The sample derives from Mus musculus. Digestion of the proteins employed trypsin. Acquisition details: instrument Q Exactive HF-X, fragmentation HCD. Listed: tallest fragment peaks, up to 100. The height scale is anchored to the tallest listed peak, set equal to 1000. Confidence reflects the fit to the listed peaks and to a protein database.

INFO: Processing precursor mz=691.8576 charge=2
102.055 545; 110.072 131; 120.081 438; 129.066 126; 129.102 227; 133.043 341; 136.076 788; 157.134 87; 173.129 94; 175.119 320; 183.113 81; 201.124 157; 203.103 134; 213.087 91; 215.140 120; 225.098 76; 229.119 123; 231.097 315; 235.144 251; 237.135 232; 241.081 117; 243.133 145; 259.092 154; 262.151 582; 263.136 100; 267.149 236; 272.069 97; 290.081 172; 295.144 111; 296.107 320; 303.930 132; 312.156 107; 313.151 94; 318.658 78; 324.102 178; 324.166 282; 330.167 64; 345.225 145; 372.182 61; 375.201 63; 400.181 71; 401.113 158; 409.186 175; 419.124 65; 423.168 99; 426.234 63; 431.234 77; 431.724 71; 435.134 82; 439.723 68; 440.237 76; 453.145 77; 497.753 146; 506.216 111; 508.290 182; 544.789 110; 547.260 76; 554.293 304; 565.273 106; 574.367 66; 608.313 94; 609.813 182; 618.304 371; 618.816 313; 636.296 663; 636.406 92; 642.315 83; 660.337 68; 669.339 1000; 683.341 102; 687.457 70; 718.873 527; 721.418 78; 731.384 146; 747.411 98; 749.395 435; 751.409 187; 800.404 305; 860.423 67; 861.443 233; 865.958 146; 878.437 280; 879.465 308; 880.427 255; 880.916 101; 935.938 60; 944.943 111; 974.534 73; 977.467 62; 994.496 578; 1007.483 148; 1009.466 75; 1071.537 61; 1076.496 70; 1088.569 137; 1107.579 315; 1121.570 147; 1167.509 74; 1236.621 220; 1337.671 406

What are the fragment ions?
102.055 -> E immonium, 120.081 -> F immonium, 175.119 -> y1, 262.151 -> y2, 267.149 -> a2, 295.144 -> b2, 409.186 -> b3, 506.216 -> y4, 544.789 -> y9++, 609.813 -> y10-NH3++, 618.304 -> b5-H2O, 683.341 -> prec-NH3++, 861.443 -> y7, 974.534 -> y8, 1071.537 -> y9-NH3, 1088.569 -> y9, 1121.570 -> b9

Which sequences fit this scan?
{"FFNLNKLEDSR": 0.99}
Likely also present: VHSPSGALEEC(cam)YVTEIDQDKYAVR (4+), giving 237.135 -> b2, 324.166 -> b3, 345.225 -> y3, 508.290 -> y4, 565.273 -> b6, 749.395 -> b8, 751.409 -> y6, 878.437 -> b9, 879.465 -> y7, 994.496 -> y8, 1007.483 -> b10, 1107.579 -> y9, 1167.509 -> b11, 1236.621 -> y10, 1337.671 -> y11